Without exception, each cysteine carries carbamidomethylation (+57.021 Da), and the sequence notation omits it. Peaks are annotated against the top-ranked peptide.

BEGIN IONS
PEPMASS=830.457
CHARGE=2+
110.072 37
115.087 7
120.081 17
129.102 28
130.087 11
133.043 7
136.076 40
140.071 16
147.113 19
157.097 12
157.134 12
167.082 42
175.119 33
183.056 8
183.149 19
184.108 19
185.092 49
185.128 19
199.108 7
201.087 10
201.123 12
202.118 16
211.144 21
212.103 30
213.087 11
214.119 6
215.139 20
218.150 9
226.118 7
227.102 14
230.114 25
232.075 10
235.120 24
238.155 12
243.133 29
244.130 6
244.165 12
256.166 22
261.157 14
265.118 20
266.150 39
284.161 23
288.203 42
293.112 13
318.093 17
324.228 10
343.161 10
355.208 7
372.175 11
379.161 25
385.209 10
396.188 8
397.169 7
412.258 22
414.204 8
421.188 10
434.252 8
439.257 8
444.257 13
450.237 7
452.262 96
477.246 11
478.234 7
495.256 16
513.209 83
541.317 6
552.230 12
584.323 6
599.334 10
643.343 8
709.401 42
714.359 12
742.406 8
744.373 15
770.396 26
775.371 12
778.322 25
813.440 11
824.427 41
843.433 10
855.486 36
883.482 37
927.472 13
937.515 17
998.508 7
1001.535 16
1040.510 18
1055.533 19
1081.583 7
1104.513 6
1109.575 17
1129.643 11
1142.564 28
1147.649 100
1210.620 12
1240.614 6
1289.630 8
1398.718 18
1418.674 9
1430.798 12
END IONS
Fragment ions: 147.113 -> y1 +K, 218.150 -> y2 +A, 355.208 -> y3 +H, 452.262 -> y4 +P, 709.401 -> y7 +GTV, 824.427 -> y8 +N[Deamidated], 937.515 -> y9 +L, 1147.649 -> y11 +PL, 1430.798 -> y14 +PSV, 230.114 -> b2 +QT, 129.102 -> y1-H2O, 130.087 -> y1-NH3, 201.123 -> y2-NH3, 434.252 -> y4-H2O, 1129.643 -> y11-H2O, 212.103 -> b2-H2O, 213.087 -> b2-NH3, 396.188 -> b4-H2O, 397.169 -> b4-NH3, 495.256 -> b5-H2O, 202.118 -> a2, 266.150 -> internal PSV-H2O, 284.161 -> internal PSV, 324.228 -> internal PLL, 385.209 -> internal TPSV, 439.257 -> internal PLLN[Deamidated], 110.072 -> imm H
What it could be:
#1 QTPSVPLLN[Deamidated]GTVPHAK 0.99
Elemental formula: C74H122N20O23
Calculated mass: 1658.8992 Da
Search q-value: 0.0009
Measured neutral mass: 1658.899 Da

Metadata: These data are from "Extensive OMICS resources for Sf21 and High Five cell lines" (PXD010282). Organisms in this study: Spodoptera frugiperda and Trichoplusia ni. Sample conditions: strain: Sf21; material: cells; extract: tryptic peptides, high pH reversed-phase prefractionated; method: MaxQuant Andromeda peak list, HCD FTMS. The enzyme used for digestion was trypsin. Fragment m/z values are singly charged equivalents where a charge could be assigned, and as recorded otherwise.